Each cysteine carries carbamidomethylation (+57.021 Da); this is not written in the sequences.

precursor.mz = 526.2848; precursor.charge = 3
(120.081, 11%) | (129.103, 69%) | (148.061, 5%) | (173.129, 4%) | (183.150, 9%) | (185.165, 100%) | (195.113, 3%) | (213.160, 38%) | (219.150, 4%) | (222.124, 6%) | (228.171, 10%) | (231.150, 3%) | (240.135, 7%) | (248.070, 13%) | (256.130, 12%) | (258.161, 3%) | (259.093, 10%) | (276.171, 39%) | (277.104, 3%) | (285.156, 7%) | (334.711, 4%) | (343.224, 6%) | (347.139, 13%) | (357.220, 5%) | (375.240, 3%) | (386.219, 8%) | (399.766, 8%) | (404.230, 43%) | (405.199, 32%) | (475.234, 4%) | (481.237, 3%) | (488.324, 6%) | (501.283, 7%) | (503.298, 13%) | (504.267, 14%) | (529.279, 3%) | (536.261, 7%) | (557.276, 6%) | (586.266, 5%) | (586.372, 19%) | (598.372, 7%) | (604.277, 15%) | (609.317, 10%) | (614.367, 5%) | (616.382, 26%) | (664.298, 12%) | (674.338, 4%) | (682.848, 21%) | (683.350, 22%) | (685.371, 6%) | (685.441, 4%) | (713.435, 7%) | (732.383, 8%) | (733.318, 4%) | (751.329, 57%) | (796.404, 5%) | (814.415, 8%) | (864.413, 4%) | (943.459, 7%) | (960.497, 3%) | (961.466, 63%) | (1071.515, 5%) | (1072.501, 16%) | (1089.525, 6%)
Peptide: IVFKQPISCVKEE [very high, 99%]
Mods: only the fixed ones; Elemental formula: C71H117N17O21S; Precursor mass error: -0.3 ppm; Explained intensity: 75%; Bond coverage: 12 of 12; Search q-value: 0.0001; Source protein: MKI67 FHA domain-interacting nucleolar phosphoprotein (NIFK, Q9BYG3); Location: 261-273; Measured neutral mass: 1575.833 Da
Marked peaks:
(120.081, 11%) = immonium F | (129.103, 69%) = n/a | (148.061, 5%) = y1 | (173.129, 4%) = n/a | (183.150, 9%) = n/a | (185.165, 100%) = a2 | (195.113, 3%) = n/a | (213.160, 38%) = b2 | (219.150, 4%) = n/a | (222.124, 6%) = n/a | (228.171, 10%) = internal VK | (231.150, 3%) = n/a | (240.135, 7%) = n/a | (248.070, 13%) = internal SC | (256.130, 12%) = n/a | (258.161, 3%) = n/a | (259.093, 10%) = y2-H2O | (276.171, 39%) = internal FK | (277.104, 3%) = y2 | (285.156, 7%) = n/a | (334.711, 4%) = n/a | (343.224, 6%) = n/a | (347.139, 13%) = internal SCV | (357.220, 5%) = b6++ | (375.240, 3%) = internal VFK | (386.219, 8%) = n/a | (399.766, 8%) = n/a | (404.230, 43%) = internal FKQ | (405.199, 32%) = y3 | (475.234, 4%) = internal SCVK | (481.237, 3%) = y8++ | (488.324, 6%) = b4 | (501.283, 7%) = internal FKQP | (503.298, 13%) = internal VFKQ | (504.267, 14%) = y4 | (529.279, 3%) = n/a | (536.261, 7%) = y9-H2O++ | (557.276, 6%) = internal PISCV | (586.266, 5%) = n/a | (586.372, 19%) = n/a | (598.372, 7%) = b5-H2O | (604.277, 15%) = n/a | (609.317, 10%) = y10++ | (614.367, 5%) = n/a | (616.382, 26%) = b5 | (664.298, 12%) = y5 | (674.338, 4%) = y11-NH3++ | (682.848, 21%) = y11++ | (683.350, 22%) = y11++ M+1 | (685.371, 6%) = internal PISCVK | (685.441, 4%) = a6 | (713.435, 7%) = b6 | (732.383, 8%) = y12++ | (733.318, 4%) = y6-H2O | (751.329, 57%) = y6 | (796.404, 5%) = n/a | (814.415, 8%) = n/a | (864.413, 4%) = y7 | (943.459, 7%) = y8-H2O | (960.497, 3%) = n/a | (961.466, 63%) = y8 | (1071.515, 5%) = y9-H2O | (1072.501, 16%) = y9-NH3 | (1089.525, 6%) = y9

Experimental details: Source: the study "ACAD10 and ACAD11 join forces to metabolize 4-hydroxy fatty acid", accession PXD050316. Sample: Homo sapiens. The peptides come from proteins digested with Glu-C. MS instrument: Orbitrap Fusion Lumos | fragmentation: HCD.